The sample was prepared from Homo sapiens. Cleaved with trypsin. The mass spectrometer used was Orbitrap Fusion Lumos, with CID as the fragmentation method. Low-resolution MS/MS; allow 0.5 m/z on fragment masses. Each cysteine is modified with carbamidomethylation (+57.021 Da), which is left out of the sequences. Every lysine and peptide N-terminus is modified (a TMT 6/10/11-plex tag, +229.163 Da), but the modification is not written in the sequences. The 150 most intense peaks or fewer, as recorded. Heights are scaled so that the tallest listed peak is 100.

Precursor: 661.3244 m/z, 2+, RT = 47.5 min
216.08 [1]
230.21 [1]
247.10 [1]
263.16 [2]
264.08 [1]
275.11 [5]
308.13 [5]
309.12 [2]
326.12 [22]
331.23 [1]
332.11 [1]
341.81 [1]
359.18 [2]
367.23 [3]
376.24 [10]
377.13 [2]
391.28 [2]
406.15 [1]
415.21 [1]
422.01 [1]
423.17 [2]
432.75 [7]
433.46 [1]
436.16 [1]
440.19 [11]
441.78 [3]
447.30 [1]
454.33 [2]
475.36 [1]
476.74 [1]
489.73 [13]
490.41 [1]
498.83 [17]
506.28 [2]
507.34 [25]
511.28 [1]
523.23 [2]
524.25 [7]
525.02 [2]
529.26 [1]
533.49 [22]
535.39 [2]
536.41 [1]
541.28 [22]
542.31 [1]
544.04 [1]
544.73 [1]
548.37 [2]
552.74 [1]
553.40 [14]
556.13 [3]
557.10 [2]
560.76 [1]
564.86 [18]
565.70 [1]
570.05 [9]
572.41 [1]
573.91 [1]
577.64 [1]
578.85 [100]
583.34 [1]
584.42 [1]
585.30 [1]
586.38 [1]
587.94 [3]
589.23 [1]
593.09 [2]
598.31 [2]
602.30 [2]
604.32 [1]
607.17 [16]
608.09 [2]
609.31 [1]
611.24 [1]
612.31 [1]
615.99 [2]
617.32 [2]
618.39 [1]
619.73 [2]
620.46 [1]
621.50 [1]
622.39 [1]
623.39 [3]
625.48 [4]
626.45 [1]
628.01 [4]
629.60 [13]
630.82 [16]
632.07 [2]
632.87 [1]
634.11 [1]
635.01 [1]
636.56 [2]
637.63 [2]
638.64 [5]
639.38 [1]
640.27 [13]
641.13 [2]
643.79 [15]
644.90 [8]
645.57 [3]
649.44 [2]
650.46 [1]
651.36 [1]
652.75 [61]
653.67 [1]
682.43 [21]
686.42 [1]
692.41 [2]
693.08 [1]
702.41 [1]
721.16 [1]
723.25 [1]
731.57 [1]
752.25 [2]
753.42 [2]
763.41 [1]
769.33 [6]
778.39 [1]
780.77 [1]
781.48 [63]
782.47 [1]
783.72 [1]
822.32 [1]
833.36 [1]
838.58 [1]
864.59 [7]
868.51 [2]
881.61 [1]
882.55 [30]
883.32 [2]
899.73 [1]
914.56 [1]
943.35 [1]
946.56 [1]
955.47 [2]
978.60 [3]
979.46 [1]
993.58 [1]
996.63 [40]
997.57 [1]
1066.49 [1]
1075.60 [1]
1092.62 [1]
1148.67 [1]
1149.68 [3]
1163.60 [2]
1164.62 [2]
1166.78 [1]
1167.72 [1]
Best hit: HSVEVTNCF
Estimated probability: 0.99
PTMs: only the fixed ones
Chemical formula: C54[13C]4H89N14[15N]O18S
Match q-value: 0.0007
Taxon: Homo sapiens
Observed mass: 1320.634 Da
Cleavage: one end was not made by the enzyme
Fragment assignments: 578.85 b8²⁺ | 781.48 b5 | 652.75 p-H2O²⁺ | 996.63 b7 | 882.55 b6 | 541.28 y4 | 326.12 y2 | 682.43 b4 | 498.83 b7²⁺ | 553.40 b3 | 640.27 y5 | 440.19 y3 | 524.25 y4-NH3 | 864.59 b6-H2O | 769.33 y6 | 308.13 y2-H2O | 978.60 b7-H2O | 623.39 y5-NH3 | 367.23 b1 | 641.13 y5+i | 535.39 b3-H2O | 423.17 y3-NH3 | 454.33 b2 | 782.47 b5+i | 997.57 b7+i | 536.41 b3-H2O+i | 542.31 y4+i | 979.46 b7-H2O+i